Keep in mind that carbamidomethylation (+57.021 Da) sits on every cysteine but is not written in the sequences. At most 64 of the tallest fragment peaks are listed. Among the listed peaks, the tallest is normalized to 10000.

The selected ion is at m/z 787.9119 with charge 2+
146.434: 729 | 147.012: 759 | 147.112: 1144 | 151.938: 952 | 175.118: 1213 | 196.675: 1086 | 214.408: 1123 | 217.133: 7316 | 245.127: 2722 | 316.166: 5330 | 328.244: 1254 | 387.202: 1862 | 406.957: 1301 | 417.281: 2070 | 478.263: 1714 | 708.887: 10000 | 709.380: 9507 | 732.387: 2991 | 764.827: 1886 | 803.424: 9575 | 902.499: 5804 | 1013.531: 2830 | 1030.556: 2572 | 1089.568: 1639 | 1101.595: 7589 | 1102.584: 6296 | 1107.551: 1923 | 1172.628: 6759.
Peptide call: GTPFAAQVAAEDAAKK (99%)
PTMs: none; Elemental formula: C69H111N19O23; Calculated monoisotopic mass: 1573.8100 Da; Explained intensity: 69%; Cleavages seen: 9 of 15; Source protein: Small ribosomal subunit protein uS11 (rpsK, Q6MJ34); Protein positions: 59-74; Taxon: Bdellovibrio bacteriovorus; Order not shown by the fragments: G1-T2, P3-F4, A10-D12, A13-K15
Peak assignments: y14^2 (708.89) | y8 (803.42) | y11 (1101.60) | int PF-CO (217.13) | y12 (1172.63) | y9 (902.50) | int PFA (316.17) | y7 (732.39) | y10-NH3 (1013.53) | int PF (245.13) | y10 (1030.56) | y4 (417.28) | int PFAA (387.20) | y1 (147.11)

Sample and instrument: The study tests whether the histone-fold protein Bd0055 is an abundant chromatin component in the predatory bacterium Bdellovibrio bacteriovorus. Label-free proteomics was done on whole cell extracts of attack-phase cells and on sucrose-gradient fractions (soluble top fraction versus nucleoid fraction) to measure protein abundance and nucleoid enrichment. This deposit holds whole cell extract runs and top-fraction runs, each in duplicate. The sample: organism: Bdellovibrio bacteriovorus; material: cells; extract: whole cell extract; method: Q Exactive, HCD, 120 min gradient. Enzyme used for proteolysis: trypsin. MS/MS fragmentation: HCD.